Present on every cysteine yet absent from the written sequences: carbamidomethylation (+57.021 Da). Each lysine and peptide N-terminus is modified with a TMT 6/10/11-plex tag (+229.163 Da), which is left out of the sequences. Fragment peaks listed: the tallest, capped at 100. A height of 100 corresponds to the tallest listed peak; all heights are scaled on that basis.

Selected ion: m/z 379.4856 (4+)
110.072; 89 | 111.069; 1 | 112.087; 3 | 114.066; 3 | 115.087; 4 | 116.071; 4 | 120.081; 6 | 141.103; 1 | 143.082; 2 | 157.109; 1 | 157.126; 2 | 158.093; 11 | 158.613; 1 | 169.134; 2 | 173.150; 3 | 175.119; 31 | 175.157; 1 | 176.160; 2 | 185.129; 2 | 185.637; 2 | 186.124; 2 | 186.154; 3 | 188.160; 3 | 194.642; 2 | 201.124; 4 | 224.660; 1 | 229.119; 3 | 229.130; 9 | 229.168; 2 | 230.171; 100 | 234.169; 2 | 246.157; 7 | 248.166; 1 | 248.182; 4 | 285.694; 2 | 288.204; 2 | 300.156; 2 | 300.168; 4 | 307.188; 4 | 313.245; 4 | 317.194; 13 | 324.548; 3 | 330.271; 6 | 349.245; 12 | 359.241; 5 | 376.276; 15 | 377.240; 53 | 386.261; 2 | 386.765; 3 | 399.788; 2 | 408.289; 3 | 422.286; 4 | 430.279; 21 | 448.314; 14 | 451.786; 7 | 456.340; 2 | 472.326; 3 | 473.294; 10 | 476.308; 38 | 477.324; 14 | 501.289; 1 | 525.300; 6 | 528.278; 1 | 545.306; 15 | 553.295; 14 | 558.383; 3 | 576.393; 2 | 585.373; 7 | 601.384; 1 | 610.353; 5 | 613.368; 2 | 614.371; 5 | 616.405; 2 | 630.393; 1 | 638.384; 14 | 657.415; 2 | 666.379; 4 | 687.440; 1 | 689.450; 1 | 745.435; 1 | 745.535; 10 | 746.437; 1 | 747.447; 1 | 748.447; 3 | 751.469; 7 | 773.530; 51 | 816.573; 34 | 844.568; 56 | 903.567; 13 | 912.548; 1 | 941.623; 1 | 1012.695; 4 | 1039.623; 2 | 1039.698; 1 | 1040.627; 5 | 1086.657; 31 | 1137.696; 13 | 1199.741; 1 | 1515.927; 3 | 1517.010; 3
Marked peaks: 175.119 is y1 +R | 246.157 is y2 +A | 317.194 is y3 +A | 430.279 is y4 +L | 545.306 is y5 +D | 451.786 is y6++ +K | 1039.623 is y7 +H | 377.240 is b1 +F | 476.308 is b2 +V | 613.368 is b3 +H | 307.188 is b3++ | 157.109 is y1-H2O | 158.093 is y1-NH3 | 229.130 is y2-NH3 | 300.168 is y3-NH3 | 528.278 is y5-NH3 | 349.245 is a1 | 448.314 is a2 | 585.373 is a3 | 300.156 is internal DLA | 610.353 is internal HKD | 657.415 is internal KDLA | 110.072 is imm(H) | 112.087 is imm(R-NH3) | 120.081 is imm(F) | 230.171 is whole tag
Best match: FVHKDLAAR
Confidence in the match: very strong
Close rivals: n/a
Molecular formula: C64[13C]8H117N17[15N]2O16
Calculated monoisotopic mass: 1513.9135 Da
Error: -0.1 ppm
Backbone bonds with an ion: 8 of 8
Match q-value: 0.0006
Measured neutral mass: 1513.913 Da
Residues whose order the peaks leave open: none

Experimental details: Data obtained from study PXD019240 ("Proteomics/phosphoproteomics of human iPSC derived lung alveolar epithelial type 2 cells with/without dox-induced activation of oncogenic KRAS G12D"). Species sampled: Homo sapiens. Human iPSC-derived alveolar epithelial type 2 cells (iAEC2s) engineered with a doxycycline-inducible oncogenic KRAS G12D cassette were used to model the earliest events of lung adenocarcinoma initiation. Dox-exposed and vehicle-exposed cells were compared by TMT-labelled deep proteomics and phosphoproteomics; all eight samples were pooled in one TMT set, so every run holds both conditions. Conditions of this sample: strain: iPSC line with NKX2-1 GFP and SFTPC tdTomato reporters; material: iPSC-derived alveolar epithelial type 2 cells; genotype: doxycycline-inducible KRAS G12D in AAVS1; extract: whole proteome; tmt mix: doxycycline vs vehicle. Protein cleavage by trypsin. Instrument used: Q Exactive HF-X. The peak lists were processed by MaxQuant, which moves fragments of known charge to their 1+ m/z.